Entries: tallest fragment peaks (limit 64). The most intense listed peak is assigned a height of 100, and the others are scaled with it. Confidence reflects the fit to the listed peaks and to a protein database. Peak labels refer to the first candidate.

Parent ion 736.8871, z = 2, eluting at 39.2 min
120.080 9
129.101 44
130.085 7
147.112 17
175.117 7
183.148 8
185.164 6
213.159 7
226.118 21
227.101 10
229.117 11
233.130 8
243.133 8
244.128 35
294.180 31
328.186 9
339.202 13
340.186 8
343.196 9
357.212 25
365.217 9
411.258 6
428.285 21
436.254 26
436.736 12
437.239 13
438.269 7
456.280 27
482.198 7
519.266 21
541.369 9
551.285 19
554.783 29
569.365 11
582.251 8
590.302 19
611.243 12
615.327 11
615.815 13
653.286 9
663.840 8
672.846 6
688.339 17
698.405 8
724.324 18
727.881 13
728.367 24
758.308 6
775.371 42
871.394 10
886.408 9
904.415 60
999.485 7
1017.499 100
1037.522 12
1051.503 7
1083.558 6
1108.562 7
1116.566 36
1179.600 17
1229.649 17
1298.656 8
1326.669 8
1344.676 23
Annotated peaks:
  147.112 y(1)
  294.180 y(2)
  365.217 y(3)
  436.254 y(4)
  551.285 y(5)
  688.339 y(6)
  775.371 y(7)
  904.415 y(8)
  1017.499 y(9)
  1116.566 y(10)
  1229.649 y(11)
  615.327 y(11)(2+)
  1344.676 y(12)
  672.846 y(12)(2+)
  244.128 b(2)
  357.212 b(3)
  456.280 b(4)
  569.365 b(5)
  698.405 b(6)
  1037.522 b(9)
  519.266 b(9)(2+)
  1108.562 b(10)
  554.783 b(10)(2+)
  1179.600 b(11)
  590.302 b(11)(2+)
  1326.669 b(12)
  663.840 b(12)(2+)
  129.101 y(1)-H2O
  130.085 y(1)-NH3
  886.408 y(8)-H2O
  999.485 y(9)-H2O
  226.118 b(2)-H2O
  227.101 b(2)-NH3
  339.202 b(3)-H2O
  340.186 b(3)-NH3
  438.269 b(4)-H2O
  428.285 a(4)
  541.369 a(5)
  727.881 precursor-H2O(2+)
  185.164 int(LV-CO)
  213.159 int(LV)
  229.117 int(DL)
  243.133 int(IE)
  328.186 int(DLV)
  120.080 imm. F
Suggested sequence: KDLVIESHDAAFK [0.99]
Modifications: none | Calculated mass: 1471.7671 Da | Intensity explained: 82% | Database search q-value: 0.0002 | Observed mass: 1471.760 Da | Residues whose order the peaks leave open: none

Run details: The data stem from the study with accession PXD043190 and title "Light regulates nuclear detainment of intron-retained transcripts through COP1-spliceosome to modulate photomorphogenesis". The sample was taken from Arabidopsis thaliana. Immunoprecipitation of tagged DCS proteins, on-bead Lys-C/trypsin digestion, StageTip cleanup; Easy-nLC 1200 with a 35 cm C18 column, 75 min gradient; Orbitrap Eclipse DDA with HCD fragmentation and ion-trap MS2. Sample details: genotype: DCS3 overexpression (HA tag); treatment: immunoprecipitation bait DCS3 (HA tag). Digestion was done with trypsin. Fragmentation: HCD.